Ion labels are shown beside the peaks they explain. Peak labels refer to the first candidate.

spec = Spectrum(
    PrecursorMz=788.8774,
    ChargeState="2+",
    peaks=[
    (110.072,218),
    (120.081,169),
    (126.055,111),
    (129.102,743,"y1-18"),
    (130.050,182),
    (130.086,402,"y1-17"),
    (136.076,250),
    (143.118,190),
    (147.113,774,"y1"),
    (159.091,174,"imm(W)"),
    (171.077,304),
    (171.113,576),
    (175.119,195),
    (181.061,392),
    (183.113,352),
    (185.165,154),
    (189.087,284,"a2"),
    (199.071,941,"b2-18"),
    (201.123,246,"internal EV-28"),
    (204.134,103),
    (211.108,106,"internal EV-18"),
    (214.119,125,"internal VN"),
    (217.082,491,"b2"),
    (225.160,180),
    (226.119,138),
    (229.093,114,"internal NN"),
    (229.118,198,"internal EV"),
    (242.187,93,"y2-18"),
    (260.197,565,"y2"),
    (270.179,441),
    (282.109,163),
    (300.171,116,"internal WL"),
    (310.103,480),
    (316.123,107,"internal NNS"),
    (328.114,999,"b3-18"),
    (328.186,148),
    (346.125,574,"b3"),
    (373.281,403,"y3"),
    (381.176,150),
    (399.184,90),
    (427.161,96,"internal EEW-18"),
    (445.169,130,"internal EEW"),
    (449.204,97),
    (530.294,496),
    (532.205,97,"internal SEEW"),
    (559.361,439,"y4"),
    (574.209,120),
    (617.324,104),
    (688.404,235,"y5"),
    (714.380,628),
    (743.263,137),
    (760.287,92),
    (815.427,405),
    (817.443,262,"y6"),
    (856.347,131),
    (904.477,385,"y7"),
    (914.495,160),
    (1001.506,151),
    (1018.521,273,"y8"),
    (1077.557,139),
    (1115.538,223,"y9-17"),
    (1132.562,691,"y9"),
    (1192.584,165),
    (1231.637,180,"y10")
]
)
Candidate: ESEVNNSEEWLLK
How sure: high, 99%
Alternatives: n/a
Modifications: none; Calculated mass: 1575.7417 Da; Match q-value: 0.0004; Residues the ladder does not order: E1-S2

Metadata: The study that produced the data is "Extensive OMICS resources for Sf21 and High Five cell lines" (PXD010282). The study covers Spodoptera frugiperda and Trichoplusia ni. Recorded for this sample: strain: Sf21; material: cells; extract: tryptic peptides, high pH reversed-phase prefractionated; method: MaxQuant Andromeda peak list, HCD FTMS. For digestion, trypsin was used. Note that fragments of known charge are reported as if singly charged.